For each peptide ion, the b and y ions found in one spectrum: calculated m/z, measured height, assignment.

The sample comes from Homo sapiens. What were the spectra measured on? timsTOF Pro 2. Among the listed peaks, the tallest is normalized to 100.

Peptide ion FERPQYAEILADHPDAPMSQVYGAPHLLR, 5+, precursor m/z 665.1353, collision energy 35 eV
269.677 : 43 [y4++],
288.203 : 40 [y2],
318.203 : 33 [y5++],
329.669 : 59 [b5++],
382.232 : 20 [y7++],
401.287 : 24 [y3],
411.201 : 72 [b6++],
433.219 : 76 [b3],
446.719 : 53 [b7++],
463.764 : 50 [y8++],
511.241 : 44 [b8++],
538.346 : 26 [y4],
567.783 : 55 [b9++],
620.844 : 30 [y11++],
624.325 : 51 [b10++],
635.399 : 74 [y5],
658.331 : 100 [b5],
706.436 : 50 [y6],
734.890 : 22 [y13++],
763.457 : 78 [y7],
770.409 : 16 [y14++],
785.886 : 29 [b13++],
821.394 : 37 [b6],
834.412 : 17 [b14++],
876.448 : 26 [y16++],
891.926 : 27 [b15++],
892.431 : 29 [b7],
926.521 : 89 [y8],
927.444 : 20 [b16++],
1021.474 : 31 [b8],
1025.589 : 9 [y9],
1041.491 : 19 [b18++],
1085.007 : 8 [b19++],
1094.552 : 44 [y20++],
1153.648 : 20 [y10],
1240.680 : 16 [y11],
1318.679 : 8 [b11]

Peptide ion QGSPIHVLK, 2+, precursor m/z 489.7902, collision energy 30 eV
260.197 : 46 [y2],
273.119 : 35 [b3],
359.265 : 15 [y3],
496.324 : 100 [y4],
609.408 : 18 [y5],
620.315 : 14 [b6],
706.461 : 51 [y6],
793.493 : 19 [y7],
832.468 : 31 [b8],
850.515 : 34 [y8]

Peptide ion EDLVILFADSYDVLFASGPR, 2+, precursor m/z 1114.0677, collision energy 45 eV
416.225 : 45 [y4],
457.229 : 88 [b4],
570.313 : 80 [b5],
634.331 : 96 [y6],
683.397 : 92 [b6],
830.466 : 47 [b7],
1016.530 : 100 [b9]

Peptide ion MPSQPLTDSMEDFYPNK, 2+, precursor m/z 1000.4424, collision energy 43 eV
316.133 : 83 [b3],
358.208 : 60 [y3],
444.191 : 100 [b4],
521.272 : 59 [y4],
654.328 : 65 [b6],
668.340 : 86 [y5],
783.367 : 33 [y6],
1088.475 : 21 [b10],
1130.482 : 44 [y9]

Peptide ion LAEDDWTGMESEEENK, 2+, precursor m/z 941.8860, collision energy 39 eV
314.171 : 44 [b3],
390.198 : 59 [y3],
429.198 : 46 [b4],
519.241 : 16 [y4],
544.225 : 100 [b5],
648.284 : 53 [y5],
730.304 : 37 [b6],
735.316 : 73 [y6],
831.352 : 39 [b7],
864.358 : 53 [y7],
888.373 : 34 [b8],
995.399 : 17 [y8],
1052.420 : 49 [y9],
1153.468 : 50 [y10],
1454.574 : 36 [y12]

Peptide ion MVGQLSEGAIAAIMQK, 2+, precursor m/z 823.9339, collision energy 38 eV
231.116 : 41 [b2],
406.212 : 88 [y3],
416.196 : 83 [b4],
519.296 : 38 [y4],
529.280 : 43 [b5],
590.333 : 91 [y5],
616.312 : 76 [b6],
661.370 : 76 [y6],
745.355 : 40 [b7],
774.454 : 64 [y7],
802.376 : 22 [b8],
845.491 : 72 [y8],
873.413 : 100 [b9],
902.513 : 38 [y9],
986.498 : 19 [b10],
1031.555 : 21 [y10],
1057.535 : 19 [b11],
1118.587 : 17 [y11],
1128.572 : 21 [b12]

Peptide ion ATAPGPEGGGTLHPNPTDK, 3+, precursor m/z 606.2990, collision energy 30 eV
244.129 : 20 [b3],
262.140 : 40 [y2],
336.172 : 61 [y6++],
363.187 : 31 [y3],
398.203 : 29 [b5],
404.701 : 14 [y7++],
460.240 : 29 [y4],
495.256 : 17 [b6],
568.788 : 40 [y11++],
574.283 : 14 [y5],
597.299 : 21 [y12++],
661.820 : 34 [y13++],
671.336 : 29 [y6],
679.328 : 6 [b15++],
710.347 : 38 [y14++],
738.857 : 60 [y15++],
787.384 : 100 [y16++],
808.395 : 25 [y7],
822.902 : 25 [y17++],
896.411 : 14 [b11],
1009.495 : 6 [b12],
1136.569 : 11 [y11],
1193.591 : 6 [y12]

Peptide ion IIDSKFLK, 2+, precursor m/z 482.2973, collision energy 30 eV
407.265 : 60 [y3],
535.360 : 16 [y4],
622.392 : 16 [y5],
704.398 : 21 [b6],
737.419 : 41 [y6],
850.503 : 100 [y7]

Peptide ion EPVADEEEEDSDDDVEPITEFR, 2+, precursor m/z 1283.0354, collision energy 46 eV
322.187 : 35 [y2],
451.230 : 27 [y3],
552.278 : 21 [y4],
641.278 : 37 [b6],
665.362 : 8 [y5],
762.414 : 100 [y6],
770.320 : 30 [b7],
891.457 : 39 [y7],
899.363 : 43 [b8],
990.525 : 44 [y8],
1105.552 : 10 [y9],
1230.464 : 19 [b11],
1345.491 : 16 [b12]

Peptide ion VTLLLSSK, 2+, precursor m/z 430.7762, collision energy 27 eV
234.145 : 43 [y2],
314.207 : 25 [b3],
321.177 : 41 [y3],
427.292 : 12 [b4],
434.261 : 100 [y4],
547.345 : 78 [y5],
660.429 : 57 [y6],
761.477 : 71 [y7]